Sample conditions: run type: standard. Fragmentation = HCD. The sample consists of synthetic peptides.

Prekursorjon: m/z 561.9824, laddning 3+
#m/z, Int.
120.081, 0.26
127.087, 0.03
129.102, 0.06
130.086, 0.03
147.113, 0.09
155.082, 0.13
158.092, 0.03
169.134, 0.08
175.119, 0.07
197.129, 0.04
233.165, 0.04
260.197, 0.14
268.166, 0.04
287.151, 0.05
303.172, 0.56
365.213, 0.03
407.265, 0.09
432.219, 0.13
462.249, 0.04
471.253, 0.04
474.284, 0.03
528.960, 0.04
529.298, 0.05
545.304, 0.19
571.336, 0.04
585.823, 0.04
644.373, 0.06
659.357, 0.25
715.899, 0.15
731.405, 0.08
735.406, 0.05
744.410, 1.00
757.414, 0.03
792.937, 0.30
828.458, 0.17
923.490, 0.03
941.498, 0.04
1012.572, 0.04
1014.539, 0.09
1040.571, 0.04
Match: VPGIFRWPSVLEAGR
How sure: near certain
Elemental formula: C79H122N22O19
Share of listed intensity explained: 73%
Backbone bonds with an ion: 12 of 14
Precursor neutral mass: 1682.925 Da
Explained peaks:
  120.081 immonium F
  127.087 internal-PG-CO
  155.082 internal-PG
  158.092 y1-NH3
  169.134 a2
  175.119 y1
  197.129 b2
  268.166 internal-PGI
  432.219 y4
  474.284 internal-GIFR
  528.960 y14 3+
  529.298 y14 3+ iso1
  545.304 y5
  571.336 internal-PGIFR
  585.823 y10 2+
  644.373 y6
  659.357 y11 2+
  715.899 y12 2+
  731.405 y7
  735.406 y13-H2O 2+
  744.410 y13 2+
  757.414 internal-PGIFRW
  792.937 y14 2+
  828.458 y8
  1012.572 a9
  1014.539 y9
  1040.571 b9